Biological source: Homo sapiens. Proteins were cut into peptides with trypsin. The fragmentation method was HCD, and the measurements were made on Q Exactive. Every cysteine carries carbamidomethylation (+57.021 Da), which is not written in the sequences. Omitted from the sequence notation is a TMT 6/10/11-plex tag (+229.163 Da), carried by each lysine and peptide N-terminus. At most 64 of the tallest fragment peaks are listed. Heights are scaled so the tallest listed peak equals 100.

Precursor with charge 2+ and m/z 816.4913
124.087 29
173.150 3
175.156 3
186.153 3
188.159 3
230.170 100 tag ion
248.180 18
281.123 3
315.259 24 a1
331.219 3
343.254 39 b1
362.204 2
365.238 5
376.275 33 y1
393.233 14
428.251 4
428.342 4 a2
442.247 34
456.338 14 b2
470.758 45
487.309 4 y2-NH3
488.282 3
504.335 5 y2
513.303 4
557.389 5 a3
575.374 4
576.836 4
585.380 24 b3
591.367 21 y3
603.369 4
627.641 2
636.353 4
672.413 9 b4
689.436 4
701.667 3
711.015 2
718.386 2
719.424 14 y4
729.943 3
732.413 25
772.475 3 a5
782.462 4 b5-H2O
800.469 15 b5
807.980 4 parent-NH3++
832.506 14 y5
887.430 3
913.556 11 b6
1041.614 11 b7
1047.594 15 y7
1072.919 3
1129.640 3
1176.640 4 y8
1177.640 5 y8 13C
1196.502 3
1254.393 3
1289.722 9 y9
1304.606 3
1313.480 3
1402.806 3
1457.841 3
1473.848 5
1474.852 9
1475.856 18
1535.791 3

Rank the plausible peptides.
LLESQLQSQK
Estimated confidence: 0.99
Also possible: none

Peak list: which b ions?
b1, b2, b3, b4, b5, b6 and b7.